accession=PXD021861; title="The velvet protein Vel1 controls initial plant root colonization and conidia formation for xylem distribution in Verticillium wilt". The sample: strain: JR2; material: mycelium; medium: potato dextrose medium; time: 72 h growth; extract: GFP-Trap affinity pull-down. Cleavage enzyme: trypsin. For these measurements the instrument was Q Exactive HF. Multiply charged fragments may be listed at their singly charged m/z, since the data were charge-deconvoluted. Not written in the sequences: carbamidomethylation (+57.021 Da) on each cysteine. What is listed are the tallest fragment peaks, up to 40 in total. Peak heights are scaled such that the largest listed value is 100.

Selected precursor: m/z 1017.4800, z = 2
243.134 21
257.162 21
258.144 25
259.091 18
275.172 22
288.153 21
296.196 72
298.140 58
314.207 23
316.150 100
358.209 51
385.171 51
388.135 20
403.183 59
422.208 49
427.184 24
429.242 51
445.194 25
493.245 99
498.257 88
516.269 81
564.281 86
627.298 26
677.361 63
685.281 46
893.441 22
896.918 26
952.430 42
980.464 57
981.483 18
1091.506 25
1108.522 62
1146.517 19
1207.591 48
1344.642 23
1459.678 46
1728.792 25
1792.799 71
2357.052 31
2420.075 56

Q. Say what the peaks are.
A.
275.172 y2 +QK
422.208 y3 +M(+15.99)
493.245 y4 +A
564.281 y5 +A
677.361 y6 +I
893.441 y8 +TD
980.464 y9 +S
1108.522 y10 +Q
1207.591 y11 +V
1344.642 y12 +H
1459.678 y13 +D
1792.799 y16 +GFE
896.918 y16(2+)
257.162 y2-H2O
258.144 y2-NH3
358.209 y3-CH4SO
429.242 y4-CH4SO
1091.506 y10-NH3
952.430 y17-NH3(2+)

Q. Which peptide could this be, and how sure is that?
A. IQGFEDHVQSTDIAAM(+15.99)QK, 99%

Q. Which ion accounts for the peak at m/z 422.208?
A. m/z 422.208 = y3; the last 3 residues (MQK), charge 1+.